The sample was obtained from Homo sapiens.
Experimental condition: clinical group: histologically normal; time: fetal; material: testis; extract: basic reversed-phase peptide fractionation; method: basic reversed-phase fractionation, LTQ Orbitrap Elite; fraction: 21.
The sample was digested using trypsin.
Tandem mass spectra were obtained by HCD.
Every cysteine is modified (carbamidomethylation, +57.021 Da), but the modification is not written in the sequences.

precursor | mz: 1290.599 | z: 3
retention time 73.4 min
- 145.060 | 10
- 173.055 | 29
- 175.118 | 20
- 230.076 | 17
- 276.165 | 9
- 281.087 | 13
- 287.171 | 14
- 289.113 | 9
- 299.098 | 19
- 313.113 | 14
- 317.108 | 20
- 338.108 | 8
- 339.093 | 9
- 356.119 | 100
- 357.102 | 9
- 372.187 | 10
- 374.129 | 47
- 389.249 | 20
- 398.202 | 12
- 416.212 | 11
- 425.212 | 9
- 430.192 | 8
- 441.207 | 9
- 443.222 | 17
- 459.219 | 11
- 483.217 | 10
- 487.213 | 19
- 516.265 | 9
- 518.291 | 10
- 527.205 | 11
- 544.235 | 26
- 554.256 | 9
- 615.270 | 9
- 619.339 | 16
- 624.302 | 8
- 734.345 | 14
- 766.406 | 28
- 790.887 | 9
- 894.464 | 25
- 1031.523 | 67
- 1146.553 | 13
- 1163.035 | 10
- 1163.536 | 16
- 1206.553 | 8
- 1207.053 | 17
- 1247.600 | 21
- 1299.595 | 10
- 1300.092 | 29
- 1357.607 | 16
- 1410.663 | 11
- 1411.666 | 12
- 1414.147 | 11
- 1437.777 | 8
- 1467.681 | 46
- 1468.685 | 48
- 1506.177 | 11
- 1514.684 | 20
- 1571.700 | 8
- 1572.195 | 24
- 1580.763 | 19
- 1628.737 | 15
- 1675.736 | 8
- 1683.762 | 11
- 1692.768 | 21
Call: [+43.0058]-EGSGIGAIDSNLDWSHNFTNMLGYTDHQFTELTR
Confidence: 0.90
PTMs: carbamylation on the N-terminus
Formula: C167H245N47O58S
Calculated monoisotopic mass: 3868.7387 Da
Cleavages seen: 24 of 33
Organism: Homo sapiens
Identified fragments:
mz,ion
145.060,a1
173.055,b1
175.118,y1
230.076,b2
276.165,y2
289.113,a3
299.098,b3-H2O
317.108,b3
356.119,b4-H2O
374.129,b4
389.249,y3
430.192,IDSN internal
459.219,a5
487.213,b5
516.265,y8²⁺
518.291,y4
544.235,b6
615.270,b7
619.339,y5
624.302,y10²⁺
734.345,y12²⁺
766.406,y6
790.887,y13²⁺
894.464,y7
1031.523,y8
1146.553,y9
1163.035,y19²⁺
1163.536,y19²⁺+i
1206.553,y20²⁺
1207.053,y20²⁺+i
1247.600,y10
1299.595,y21²⁺
1300.092,y21²⁺+i
1410.663,y11
1411.666,y11+i
1467.681,y12
1468.685,y12+i
1571.700,y26²⁺
1572.195,y26²⁺+i
1580.763,y13
1683.762,y29-NH3²⁺